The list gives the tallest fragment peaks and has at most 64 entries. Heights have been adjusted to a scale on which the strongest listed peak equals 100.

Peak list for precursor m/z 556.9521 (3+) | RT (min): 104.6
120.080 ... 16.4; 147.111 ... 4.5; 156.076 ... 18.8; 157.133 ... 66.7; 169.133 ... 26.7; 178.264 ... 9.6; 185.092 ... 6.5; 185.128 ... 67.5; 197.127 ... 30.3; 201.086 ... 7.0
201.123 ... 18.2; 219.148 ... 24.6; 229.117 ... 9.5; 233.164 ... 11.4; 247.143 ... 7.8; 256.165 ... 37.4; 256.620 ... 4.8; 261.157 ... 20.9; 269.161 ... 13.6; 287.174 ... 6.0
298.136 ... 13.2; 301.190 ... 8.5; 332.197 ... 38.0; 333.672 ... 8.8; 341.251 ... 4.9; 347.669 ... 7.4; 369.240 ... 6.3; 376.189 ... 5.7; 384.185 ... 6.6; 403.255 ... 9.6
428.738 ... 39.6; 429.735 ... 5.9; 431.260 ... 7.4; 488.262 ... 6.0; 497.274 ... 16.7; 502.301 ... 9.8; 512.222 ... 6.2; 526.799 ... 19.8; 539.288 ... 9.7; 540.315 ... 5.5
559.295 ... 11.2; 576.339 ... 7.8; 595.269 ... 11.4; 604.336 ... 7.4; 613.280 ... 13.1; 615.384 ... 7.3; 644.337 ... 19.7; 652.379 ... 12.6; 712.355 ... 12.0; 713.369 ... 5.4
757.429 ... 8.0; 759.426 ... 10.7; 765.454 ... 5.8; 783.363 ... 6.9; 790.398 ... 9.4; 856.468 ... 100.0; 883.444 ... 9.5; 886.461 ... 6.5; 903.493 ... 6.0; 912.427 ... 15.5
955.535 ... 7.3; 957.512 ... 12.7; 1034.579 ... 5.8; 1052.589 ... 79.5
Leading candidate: HLNM[Oxidation]TVAELFLDIH (confidence 98%)
Elemental formula: C75H117N19O22S; Bonds covered: 10 of 13; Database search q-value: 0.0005; Specificity: one end was not made by the enzyme
Assignments:
  120.080 F immonium
  156.076 y1
  256.620 b4++
  269.161 y2
  298.136 b5-H2O++
  347.669 b6-H2O++
  384.185 y3
  497.274 y4
  512.222 b4
  595.269 b5-H2O
  613.280 b5
  644.337 y5
  712.355 b6
  757.429 y6
  886.461 y7
  912.427 b8
  957.512 y8

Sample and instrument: The sample: organism: Saccharomyces cerevisiae. The proteins had been digested by trypsin. The fragments were produced by HCD.